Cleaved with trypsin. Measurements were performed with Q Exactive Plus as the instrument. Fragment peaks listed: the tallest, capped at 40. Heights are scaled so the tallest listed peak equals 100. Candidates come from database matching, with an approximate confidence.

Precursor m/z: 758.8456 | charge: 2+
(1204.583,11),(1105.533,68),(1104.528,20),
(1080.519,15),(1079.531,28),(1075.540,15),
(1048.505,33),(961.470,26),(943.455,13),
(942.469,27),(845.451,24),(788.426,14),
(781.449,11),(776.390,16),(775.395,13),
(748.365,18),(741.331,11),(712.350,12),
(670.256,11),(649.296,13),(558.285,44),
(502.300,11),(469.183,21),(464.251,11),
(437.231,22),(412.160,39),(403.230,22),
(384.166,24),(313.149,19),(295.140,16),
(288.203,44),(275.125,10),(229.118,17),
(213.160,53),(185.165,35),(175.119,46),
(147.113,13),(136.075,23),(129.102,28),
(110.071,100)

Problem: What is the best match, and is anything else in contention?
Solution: [Gln->pyro-Glu]-QYHGSGGVVMDVER (confidence 99%)

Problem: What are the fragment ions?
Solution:
110.07  imm. H
136.08  imm. Y
175.12  y1
229.12  internal VE
384.17  a3
403.23  y3
412.16  b3
469.18  b4
649.30  y5
670.26  b7
748.37  y6
961.47  y9
1048.51  y10
1105.53  y11

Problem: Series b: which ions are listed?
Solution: b3, b4 and b7.

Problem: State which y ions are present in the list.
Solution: y1, y3, y5, y6, y9, y10 and y11.